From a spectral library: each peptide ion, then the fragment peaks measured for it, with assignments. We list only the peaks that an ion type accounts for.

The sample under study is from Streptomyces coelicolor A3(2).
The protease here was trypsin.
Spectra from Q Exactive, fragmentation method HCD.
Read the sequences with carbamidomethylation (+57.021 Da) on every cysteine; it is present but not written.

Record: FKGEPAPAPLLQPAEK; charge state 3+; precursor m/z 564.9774
> 101.07	4 (immonium Q)
> 102.05	4 (immonium E)
> 120.08	24 (immonium F)
> 129.10	52 (y1-H2O)
> 130.09	10 (y1-NH3)
> 141.10	44 (internal-PA-CO)
> 147.11	16 (y1)
> 169.10	40 (internal-PA)
> 183.15	57 (internal-PL-CO)
> 187.07	3 (internal-GE)
> 199.18	4 (internal-LL-CO)
> 201.09	7 (internal-AE)
> 211.14	43 (internal-PL)
> 227.18	3 (internal-LL)
> 240.13	9 (internal-APA)
> 242.15	10 (internal-LQ)
> 258.14	20 (y2-H2O)
> 266.15	7 (internal-PAP)
> 276.15	10 (y2)
> 284.12	3 (internal-GEP)
> 298.14	24 (internal-EPA)
> 324.23	9 (internal-PLL)
> 337.18	6 (internal-PAPA)
> 347.19	10 (y3)
> 355.16	9 (internal-GEPA)
> 364.19	10 (b7++)
> 444.24	100 (y4)
> 448.26	10 (y8++)
> 452.28	12 (internal-PLLQ)
> 462.23	12 (b4)
> 554.29	12 (y5-H2O)
> 555.27	22 (y5-NH3)
> 559.28	3 (b5)
> 572.30	8 (y5)
> 602.32	6 (a6)
> 612.31	3 (b6-H2O)
> 620.38	3 (internal-PAPLLQ)
> 630.32	52 (b6)
> 685.38	31 (y6)
> 895.52	28 (y8)
Probability: 99%